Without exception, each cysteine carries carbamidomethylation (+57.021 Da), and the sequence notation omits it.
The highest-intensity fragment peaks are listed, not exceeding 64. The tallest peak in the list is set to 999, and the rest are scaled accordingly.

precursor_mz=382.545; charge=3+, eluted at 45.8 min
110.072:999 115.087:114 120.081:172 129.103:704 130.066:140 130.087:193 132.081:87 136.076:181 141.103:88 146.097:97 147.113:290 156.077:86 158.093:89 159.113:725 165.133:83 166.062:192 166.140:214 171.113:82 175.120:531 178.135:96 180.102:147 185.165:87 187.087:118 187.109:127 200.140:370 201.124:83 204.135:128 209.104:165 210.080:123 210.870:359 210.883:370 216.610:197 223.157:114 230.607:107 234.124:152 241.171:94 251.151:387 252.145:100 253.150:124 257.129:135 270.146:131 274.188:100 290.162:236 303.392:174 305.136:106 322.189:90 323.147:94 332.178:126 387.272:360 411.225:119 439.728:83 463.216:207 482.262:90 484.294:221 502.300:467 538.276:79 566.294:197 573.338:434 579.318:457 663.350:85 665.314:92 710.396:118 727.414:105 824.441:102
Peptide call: LHANHADIVR [99%]
Modified residues: none
Bond coverage: 8 of 9
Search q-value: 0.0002
Order not shown by the fragments: L1-H2
Ions assigned:
- Imm-H, 110.07
- y1+, 175.12
- y4+, 502.30
- y5+, 573.34
- b2+, 251.15
- y3+, 387.27
- y4-H2O+, 484.29
- y6+, 710.40
- a2+, 223.16
- y7+, 824.44
- y2+, 274.19
- HAN internal, 323.15
- b3+, 322.19
- y1-NH3+, 158.09
- y8-NH3++, 439.73

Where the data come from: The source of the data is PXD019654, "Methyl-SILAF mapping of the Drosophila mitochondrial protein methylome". Origin (species): Drosophila melanogaster. Proteolytic enzyme: trypsin. Fragment ions were generated by HCD.